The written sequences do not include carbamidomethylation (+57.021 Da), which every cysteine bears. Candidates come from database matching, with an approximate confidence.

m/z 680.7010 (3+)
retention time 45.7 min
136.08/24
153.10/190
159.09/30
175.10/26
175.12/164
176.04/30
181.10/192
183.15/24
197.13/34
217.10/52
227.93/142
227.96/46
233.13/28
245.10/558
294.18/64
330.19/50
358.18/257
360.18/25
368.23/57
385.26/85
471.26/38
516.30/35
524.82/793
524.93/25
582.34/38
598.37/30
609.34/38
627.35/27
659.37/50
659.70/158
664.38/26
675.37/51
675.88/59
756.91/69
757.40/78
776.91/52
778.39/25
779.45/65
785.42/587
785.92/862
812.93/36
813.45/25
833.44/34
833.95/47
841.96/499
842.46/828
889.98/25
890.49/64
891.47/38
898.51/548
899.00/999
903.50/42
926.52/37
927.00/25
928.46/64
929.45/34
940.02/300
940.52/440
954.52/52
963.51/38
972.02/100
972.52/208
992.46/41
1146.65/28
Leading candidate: PM(+15.99)ILGYWDLRGISHPIR
Est. probability: 99%
Not ruled out: none
Theoretical neutral mass: 2039.0775 Da; Precursor mass error: +1.8 ppm; Intensity explained: 87%; Protein match: Glutathione S-transferase (LOC101705794, A0AAX6PK27); Protein positions: 2-18; Residues the ladder does not order: L9-R10, G11-I12, S13-H14, P15-I16
Fragment matches: 136.08: imm(Y) | 159.09: imm(W) | 175.12: y1 | 181.10: b2-CH4SO | 217.10: a2 | 245.10: b2 | 294.18: b3-CH4SO | 330.19: a3 | 358.18: b3 | 368.23: y3-NH3 | 385.26: y3 | 516.30: y9-NH3²⁺ | 524.82: y9²⁺ | 582.34: y10²⁺ | 609.34: y5 | 627.35: b6-CH4SO | 659.37: precursor-CH4SO³⁺ | 675.37: y11²⁺ | 675.88: y11²⁺ M+1 | 756.91: y12²⁺ | 776.91: y13-NH3²⁺ | 779.45: y7 | 785.42: y13²⁺ | 785.92: y13²⁺ M+1 | 833.44: y14-NH3²⁺ | 833.95: y14-NH3²⁺ M+1 | 841.96: y14²⁺ | 842.46: y14²⁺ M+1 | 889.98: y15-NH3²⁺ | 898.51: y15²⁺ | 899.00: y15²⁺ M+1 | 928.46: b8-CH4SO | 940.02: y16-CH4SO²⁺ | 940.52: y16-CH4SO²⁺ M+1 | 963.51: y16-NH3²⁺ | 972.02: y16²⁺ | 972.52: y16²⁺ M+1 | 992.46: b8 | 1146.65: y10-NH3

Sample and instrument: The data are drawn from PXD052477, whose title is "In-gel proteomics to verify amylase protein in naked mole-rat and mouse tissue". Species in the dataset: Mus musculus and Heterocephalus glaber. Digestion: trypsin. MS instrument: Orbitrap Exploris 480 | fragmentation: HCD.